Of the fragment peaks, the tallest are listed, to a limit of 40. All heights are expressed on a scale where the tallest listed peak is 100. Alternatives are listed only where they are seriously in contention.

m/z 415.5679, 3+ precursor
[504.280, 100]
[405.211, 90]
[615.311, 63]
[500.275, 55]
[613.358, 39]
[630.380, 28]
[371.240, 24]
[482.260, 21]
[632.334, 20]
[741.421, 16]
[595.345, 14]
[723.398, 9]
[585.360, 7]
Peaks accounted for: y3 (405.211) | y4 (504.280) | y5 (632.334) | b4 (500.275) | b5 (613.358) | b6 (741.421) | y5-NH3 (615.311) | b4-H2O (482.260) | b5-H2O (595.345) | a5 (585.360)
Peptide candidates:
- KEIELQVTER | 90%
Chemical formula: C53H93N15O19
Error: +3.7 ppm
Intensity explained: 87%
Bonds covered: 4 of 9
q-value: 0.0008
Precursor neutral mass: 1243.682 Da

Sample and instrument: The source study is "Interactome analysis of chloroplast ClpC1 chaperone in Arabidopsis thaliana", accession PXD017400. Material from Arabidopsis thaliana was analysed. Sample conditions: material: rosette leaf, StrepTactin affinity eluate. For digestion, trypsin was used. Recorded on Q Exactive.